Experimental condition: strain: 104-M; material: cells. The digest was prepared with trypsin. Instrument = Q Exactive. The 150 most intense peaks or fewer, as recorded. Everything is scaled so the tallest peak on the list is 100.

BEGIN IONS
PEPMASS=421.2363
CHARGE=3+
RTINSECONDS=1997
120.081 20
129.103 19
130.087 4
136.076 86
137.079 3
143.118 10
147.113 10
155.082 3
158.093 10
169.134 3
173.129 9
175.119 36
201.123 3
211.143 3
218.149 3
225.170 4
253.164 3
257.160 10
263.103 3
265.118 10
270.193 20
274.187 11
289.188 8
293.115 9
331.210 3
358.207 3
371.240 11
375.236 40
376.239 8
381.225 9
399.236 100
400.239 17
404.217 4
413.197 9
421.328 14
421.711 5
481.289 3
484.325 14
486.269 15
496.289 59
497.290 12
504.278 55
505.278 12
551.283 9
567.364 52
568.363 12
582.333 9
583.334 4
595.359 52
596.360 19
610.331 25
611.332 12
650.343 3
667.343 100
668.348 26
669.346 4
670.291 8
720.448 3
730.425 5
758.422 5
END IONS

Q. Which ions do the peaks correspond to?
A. [(175.119, "y1"), (274.187, "y2"), (375.236, "y3"), (504.278, "y4"), (667.343, "y5"), (270.193, "b2"), (399.236, "b3"), (496.289, "b4"), (595.359, "b5"), (758.422, "b6"), (158.093, "y1-NH3"), (257.160, "y2-NH3"), (358.207, "y3-NH3"), (486.269, "y4-H2O"), (253.164, "b2-NH3"), (381.225, "b3-H2O"), (371.240, "a3"), (567.364, "a5"), (730.425, "a6"), (173.129, "int TV-CO"), (201.123, "int TV"), (265.118, "int YE-CO"), (293.115, "int YE"), (136.076, "immonium Y"), (137.079, "immonium Y 13C"), (376.239, "y3 13C"), (400.239, "b3 13C"), (497.290, "b4 13C"), (505.278, "y4 13C"), (568.363, "a5 13C"), (596.360, "b5 13C"), (668.348, "y5 13C"), (669.346, "y5 13C2")]

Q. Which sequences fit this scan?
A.
  RLEPVYETVR: 99%